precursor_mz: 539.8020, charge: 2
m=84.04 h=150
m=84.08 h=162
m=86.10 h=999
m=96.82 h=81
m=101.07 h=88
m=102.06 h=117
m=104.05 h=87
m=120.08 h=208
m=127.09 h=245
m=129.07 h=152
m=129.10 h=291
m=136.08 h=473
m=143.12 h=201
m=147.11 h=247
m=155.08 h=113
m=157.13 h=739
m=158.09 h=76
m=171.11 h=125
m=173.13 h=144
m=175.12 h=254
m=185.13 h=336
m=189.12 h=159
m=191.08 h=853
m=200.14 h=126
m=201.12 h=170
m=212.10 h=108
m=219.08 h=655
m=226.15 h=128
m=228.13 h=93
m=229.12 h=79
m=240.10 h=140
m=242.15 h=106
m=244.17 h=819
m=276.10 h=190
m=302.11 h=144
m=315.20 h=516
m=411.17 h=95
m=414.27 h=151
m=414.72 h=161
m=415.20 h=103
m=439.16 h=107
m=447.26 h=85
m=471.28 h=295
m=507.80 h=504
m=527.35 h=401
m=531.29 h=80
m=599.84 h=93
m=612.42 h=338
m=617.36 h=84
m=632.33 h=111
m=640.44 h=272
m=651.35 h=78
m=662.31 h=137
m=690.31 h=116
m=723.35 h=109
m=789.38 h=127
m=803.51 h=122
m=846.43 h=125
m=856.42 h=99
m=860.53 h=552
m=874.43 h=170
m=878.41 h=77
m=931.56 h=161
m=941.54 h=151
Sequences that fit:
  M[Oxidation]AGYILVAPK - very high
Neutral mass: 1077.589 Da
Assigned peaks:
| m/z | ion |
|---|---|
| 86.10 | Imm-L/I |
| 191.08 | a2 |
| 244.17 | y2 |
| 219.08 | b2 |
| 860.53 | y8 |
| 315.20 | y3 |
| 507.80 | precursor-CH4SO++ |
| 136.08 | Imm-Y |
| 527.35 | y5 |
| 129.10 | y1-H2O |
| 640.44 | y6 |
| 147.11 | y1 |
| 143.12 | internal VA-CO |
| 276.10 | b3 |
| 84.08 | Imm-K-NH3 |
| 931.56 | y9 |
| 129.07 | internal AG |
| 414.27 | y4 |
| 226.15 | y2-H2O |
| 171.11 | internal VA |
| 803.51 | y7 |
| 155.08 | b2-CH4SO |
| 212.10 | b3-CH4SO |
| 439.16 | b4 |
| 411.17 | a4 |
| 101.07 | internal AG-CO |
| 104.05 | Imm-M |
| 447.26 | internal GYIL |
| 531.29 | precursor-NH3++ |

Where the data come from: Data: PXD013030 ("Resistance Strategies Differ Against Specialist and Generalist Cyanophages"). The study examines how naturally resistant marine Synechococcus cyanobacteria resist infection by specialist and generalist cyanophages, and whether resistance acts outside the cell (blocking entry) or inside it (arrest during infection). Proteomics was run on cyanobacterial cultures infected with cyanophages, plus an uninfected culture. Conditions of this sample: organism: Synechococcus; treatment: uninfected. Enzymatic digestion was performed using trypsin. Acquisition details: instrument Q Exactive, fragmentation HCD.